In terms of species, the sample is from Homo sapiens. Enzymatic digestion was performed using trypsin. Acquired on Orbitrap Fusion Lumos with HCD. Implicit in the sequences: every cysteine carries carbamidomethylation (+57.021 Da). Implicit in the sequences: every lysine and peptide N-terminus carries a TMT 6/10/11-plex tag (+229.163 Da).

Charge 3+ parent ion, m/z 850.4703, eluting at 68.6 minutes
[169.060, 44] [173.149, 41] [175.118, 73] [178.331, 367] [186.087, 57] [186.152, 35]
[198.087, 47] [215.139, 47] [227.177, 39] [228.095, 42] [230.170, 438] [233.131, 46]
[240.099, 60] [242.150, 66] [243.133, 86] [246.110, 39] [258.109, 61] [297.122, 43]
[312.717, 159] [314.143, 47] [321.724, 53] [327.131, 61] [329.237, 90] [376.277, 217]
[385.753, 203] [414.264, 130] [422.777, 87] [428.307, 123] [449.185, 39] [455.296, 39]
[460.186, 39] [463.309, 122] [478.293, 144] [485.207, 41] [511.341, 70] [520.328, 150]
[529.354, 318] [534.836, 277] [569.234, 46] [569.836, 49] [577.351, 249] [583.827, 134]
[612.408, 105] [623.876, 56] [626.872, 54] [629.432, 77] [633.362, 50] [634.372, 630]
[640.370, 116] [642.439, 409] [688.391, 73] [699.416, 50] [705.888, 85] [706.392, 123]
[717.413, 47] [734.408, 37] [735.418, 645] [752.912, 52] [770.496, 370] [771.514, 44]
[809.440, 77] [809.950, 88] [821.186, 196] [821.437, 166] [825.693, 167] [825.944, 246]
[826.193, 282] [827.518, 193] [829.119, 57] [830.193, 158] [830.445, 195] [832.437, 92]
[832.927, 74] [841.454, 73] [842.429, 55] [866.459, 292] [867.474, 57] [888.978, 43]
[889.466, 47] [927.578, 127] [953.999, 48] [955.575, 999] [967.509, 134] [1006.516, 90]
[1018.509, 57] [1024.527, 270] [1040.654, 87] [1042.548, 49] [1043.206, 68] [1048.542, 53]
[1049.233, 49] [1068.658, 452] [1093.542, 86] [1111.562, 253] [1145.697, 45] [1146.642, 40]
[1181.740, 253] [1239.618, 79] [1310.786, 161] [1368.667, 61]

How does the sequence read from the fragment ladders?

From precursor m/z 850.4703 and charge 3+, the neutral mass comes to 2548.389 Da.

Beginning at water plus a proton (19.018), read the y ions from the C-terminus:
y1 376.277: +357.259 = K(+229.16)
y2 463.309: +87.032 = S
y3 520.328: +57.019 = G
y4 577.351: +57.023 = G
y5 634.372: +57.021 = G
y6 735.418: +101.046 = T
y7 866.459: +131.041 = M
y8 967.509: +101.050 = T
y9 1024.527: +57.018 = G
y10 1111.562: +87.035 = S
y11 1239.618: +128.056 = Q
y12 1368.667: +129.049 = E
The last y ion falls 1180.73 short of MH+, which corresponds to residues not identified by this step

b fragments, read from the N-terminus, starting with one proton (1.007):
b1 329.237: +328.230 = V with the terminal +229.16
b2 428.307: +99.070 = V
b3 529.354: +101.047 = T
b4 642.439: +113.085 = L/I
b5 770.496: +128.057 = Q
b6 827.518: +57.022 = G
b7 955.575: +128.057 = Q
b8 1068.658: +113.083 = L/I
b9 1181.740: +113.082 = L/I
b10 1310.786: +129.046 = E

For the matched peptide, VVTLQGQIIEQSGTMTGGGSK, the calculated mass is 2548.394 Da. The masses do not tell L from I, so that choice is not read from the ladders.

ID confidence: 0.99
Fragment ions:
376.277,y1
463.309,y2
520.328,y3
577.351,y4
634.372,y5
735.418,y6
866.459,y7
967.509,y8
1024.527,y9
1111.562,y10
1239.618,y11
1368.667,y12
329.237,b1
428.307,b2
529.354,b3
642.439,b4
770.496,b5
827.518,b6
955.575,b7
1068.658,b8
1181.740,b9
1310.786,b10
717.413,y6-H2O
1006.516,y9-H2O
1093.542,y10-H2O
511.341,b3-H2O
927.578,a7
186.087,int(QG)
215.139,int(TL)
227.177,int(II)
240.099,int(EQ-H2O)
242.150,int(LQ)
243.133,int(IE)
246.110,int(SGT)
258.109,int(EQ)
314.143,int(QGQ)
230.170,cleaved tag